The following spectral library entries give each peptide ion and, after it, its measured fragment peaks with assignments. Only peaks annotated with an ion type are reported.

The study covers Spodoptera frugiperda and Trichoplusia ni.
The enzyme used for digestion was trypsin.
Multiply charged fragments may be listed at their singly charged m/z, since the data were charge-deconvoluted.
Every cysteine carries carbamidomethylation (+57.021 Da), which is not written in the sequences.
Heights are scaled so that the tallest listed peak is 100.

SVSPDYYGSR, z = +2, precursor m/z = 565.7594
944.411 / 83 <y8>
857.380 / 100 <y7>
760.328 / 34 <y6>
645.298 / 34 <y5>
482.236 / 15 <y4>
463.705 / 4 <y8-H2O(2+)>
463.182 / 1 <int. SPDY>
376.152 / 2 <int. PDY>
319.172 / 8 <y3>
300.119 / 5 <int. SPD>
274.140 / 8 <b3>
213.087 / 7 <int. PD>
187.108 / 27 <b2>
185.092 / 4 <int. SP>
175.119 / 18 <y1>
159.113 / 46 <a2>
158.092 / 4 <y1-NH3>
157.097 / 5 <int. SP-CO>
Confidence in the match: 99%

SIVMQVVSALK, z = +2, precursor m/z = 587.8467
974.574 / 71 <y9>
875.504 / 69 <y8>
744.467 / 44 <y7>
517.331 / 17 <y5>
260.198 / 14 <y2>
201.123 / 54 <b2>
173.129 / 100 <a2>
147.113 / 9 <y1>
Confidence in the match: 99%

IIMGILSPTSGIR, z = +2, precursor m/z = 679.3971
1244.703 / 4 <y12>
1131.621 / 100 <y11>
1113.608 / 5 <y11-H2O>
1000.580 / 67 <y10>
983.555 / 1 <y10-NH3>
943.558 / 15 <y9>
830.474 / 92 <y8>
813.453 / 1 <y8-NH3>
812.465 / 2 <y8-H2O>
717.390 / 65 <y7>
700.365 / 2 <y7-NH3>
630.358 / 37 <y6>
613.326 / 3 <y6-NH3>
528.323 / 6 <b5>
500.328 / 7 <a5>
415.238 / 23 <b4>
387.243 / 10 <a4>
358.217 / 2 <b3>
315.682 / 1 <y6(2+)>
302.154 / 21 <int. IMG>
284.197 / 4 <int. GIL>
245.132 / 2 <int. IM>
227.176 / 28 <b2>
217.137 / 2 <int. IM-CO>
199.181 / 40 <a2>
189.069 / 5 <int. MG>
175.119 / 3 <y1>
Confidence in the match: 99%

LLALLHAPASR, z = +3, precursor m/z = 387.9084
751.423 / 13 <y7>
638.339 / 100 <y6>
501.277 / 67 <y5>
468.271 / 15 <y9(2+)>
430.242 / 71 <y4>
413.218 / 4 <y4-NH3>
376.216 / 6 <y7(2+)>
322.189 / 5 <int. LHA>
298.215 / 13 <b3>
251.151 / 5 <int. LH>
227.174 / 5 <b2>
209.103 / 21 <int. HA>
199.180 / 36 <a2>
185.129 / 15 <int. LA>
175.119 / 35 <y1>
157.134 / 13 <int. LA-CO>
Confidence in the match: 99%

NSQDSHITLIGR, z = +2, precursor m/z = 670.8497
1226.648 / 44 <y11>
1139.611 / 25 <y10>
1121.603 / 34 <y10-H2O>
1109.555 / 8 <b10>
1011.561 / 83 <y9>
996.485 / 6 <b9>
896.532 / 73 <y8>
883.397 / 7 <b8>
809.499 / 54 <y7>
782.346 / 16 <b7>
765.321 / 6 <b7-NH3>
651.252 / 6 <b6-H2O>
604.829 / 6 <y11-H2O(2+)>
559.357 / 100 <y5>
506.287 / 8 <y9(2+)>
458.311 / 20 <y4>
448.772 / 18 <y8(2+)>
445.169 / 7 <b4>
405.256 / 6 <y7(2+)>
345.226 / 25 <y3>
338.181 / 5 <int. SHI>
331.126 / 7 <int. SQD>
313.116 / 4 <b3-NH3>
312.131 / 5 <b3-H2O>
232.141 / 45 <y2>
215.115 / 4 <y2-NH3>
202.082 / 8 <b2>
175.120 / 8 <y1>
174.088 / 12 <a2>
Confidence in the match: 99%